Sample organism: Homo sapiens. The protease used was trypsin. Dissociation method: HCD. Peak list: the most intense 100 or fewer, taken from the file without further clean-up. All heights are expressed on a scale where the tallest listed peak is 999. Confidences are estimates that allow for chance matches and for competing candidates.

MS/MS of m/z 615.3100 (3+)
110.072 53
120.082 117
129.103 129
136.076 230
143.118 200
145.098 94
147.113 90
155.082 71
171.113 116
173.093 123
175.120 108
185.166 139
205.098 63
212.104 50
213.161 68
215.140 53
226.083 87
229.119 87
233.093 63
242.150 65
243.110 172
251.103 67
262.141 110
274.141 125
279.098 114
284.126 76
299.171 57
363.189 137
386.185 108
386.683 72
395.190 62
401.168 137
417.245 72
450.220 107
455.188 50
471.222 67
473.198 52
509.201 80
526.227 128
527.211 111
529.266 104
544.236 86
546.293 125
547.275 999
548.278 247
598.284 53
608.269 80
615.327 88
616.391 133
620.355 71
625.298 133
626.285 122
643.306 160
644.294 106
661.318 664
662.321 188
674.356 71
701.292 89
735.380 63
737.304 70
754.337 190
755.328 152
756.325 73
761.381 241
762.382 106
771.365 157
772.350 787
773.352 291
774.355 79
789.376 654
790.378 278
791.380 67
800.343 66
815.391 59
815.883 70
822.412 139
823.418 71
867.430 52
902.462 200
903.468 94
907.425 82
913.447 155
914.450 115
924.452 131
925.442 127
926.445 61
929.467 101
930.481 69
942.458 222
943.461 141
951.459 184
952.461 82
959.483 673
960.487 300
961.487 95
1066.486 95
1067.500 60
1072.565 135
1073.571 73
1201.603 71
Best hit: ATENGAVELGIQNPSTDK
Probability correct: 99%
Modifications: none; Elemental formula: C76H126N22O31; Explained intensity: 71%; Backbone bonds with an ion: 14 of 17; Protein: Myosin light chain kinase 2, skeletal/cardiac muscle (MYLK2, Q9H1R3); Position in protein: 2-19; Measured neutral mass: 1842.908 Da; Order taken from the database: A1-T2, E3-G5
Ions assigned: 129.103 y1-H2O, 143.118 int. AV-CO, 145.098 a2, 147.113 y1, 155.082 b2-H2O, 171.113 int. AV, 173.093 b2, 212.104 int. NP, 229.119 int. VE, 242.150 int. IQ, 243.110 int. QN, 262.141 y2, 274.141 y5++, 284.126 b3-H2O, 299.171 int. GIQ, 363.189 y3, 386.185 y7-H2O++, 386.683 y7-H2O++ 13C, 395.190 y7++, 401.168 int. PSTD, 450.220 y4, 455.188 b5-H2O, 473.198 b5, 526.227 b6-H2O, 527.211 b6-NH3, 529.266 y5-H2O, 544.236 b6, 547.275 y5, 548.278 y5 13C, 625.298 b7-H2O, 626.285 b7-NH3, 643.306 b7, 644.294 y6-NH3, 661.318 y6, 662.321 y6 13C, 754.337 b8-H2O, 755.328 b8-NH3, 756.325 b8-NH3 13C, 771.365 y7-H2O, 772.350 b8, 773.352 b8 13C, 774.355 b8 13C2, 789.376 y7, 790.378 y7 13C, 791.380 y7 13C2, 867.430 b9-H2O, 902.462 y8, 903.468 y8 13C, 924.452 b10-H2O, 942.458 b10, 943.461 b10 13C, 959.483 y9, 960.487 y9 13C, 961.487 y9 13C2, 1072.565 y10, 1073.571 y10 13C, 1201.603 y11